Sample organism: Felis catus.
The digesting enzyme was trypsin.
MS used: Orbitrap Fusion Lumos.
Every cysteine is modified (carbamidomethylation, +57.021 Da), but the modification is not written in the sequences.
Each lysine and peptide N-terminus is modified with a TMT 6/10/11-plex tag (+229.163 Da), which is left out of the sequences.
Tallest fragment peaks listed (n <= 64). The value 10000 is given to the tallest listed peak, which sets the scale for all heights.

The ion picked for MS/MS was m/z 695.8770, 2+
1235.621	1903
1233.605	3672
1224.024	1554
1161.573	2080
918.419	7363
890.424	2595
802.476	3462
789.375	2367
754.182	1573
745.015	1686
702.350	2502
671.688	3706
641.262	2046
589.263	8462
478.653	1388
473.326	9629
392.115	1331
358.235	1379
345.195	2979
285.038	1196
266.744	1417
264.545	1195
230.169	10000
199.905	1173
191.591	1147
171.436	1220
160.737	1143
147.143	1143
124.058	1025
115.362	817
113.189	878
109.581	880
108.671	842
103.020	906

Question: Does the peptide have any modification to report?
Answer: None to report.

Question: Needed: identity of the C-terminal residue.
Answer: Lysine, K.

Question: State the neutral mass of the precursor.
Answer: (m/z − 1.00728) × 2 = 1389.739 Da.

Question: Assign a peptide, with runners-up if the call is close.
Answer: DEDISEPK [98%]

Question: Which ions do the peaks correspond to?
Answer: y2 = 473.33; y5 = 802.48; b1 = 345.20; b3 = 589.26; b4 = 702.35; b5 = 789.38; b6 = 918.42; a6 = 890.42; tag ion = 230.17

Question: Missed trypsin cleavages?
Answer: Missed cleavages: none.

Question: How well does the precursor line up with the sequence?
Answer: The error is +0.1 ppm, given a calculated m/z of 695.8769.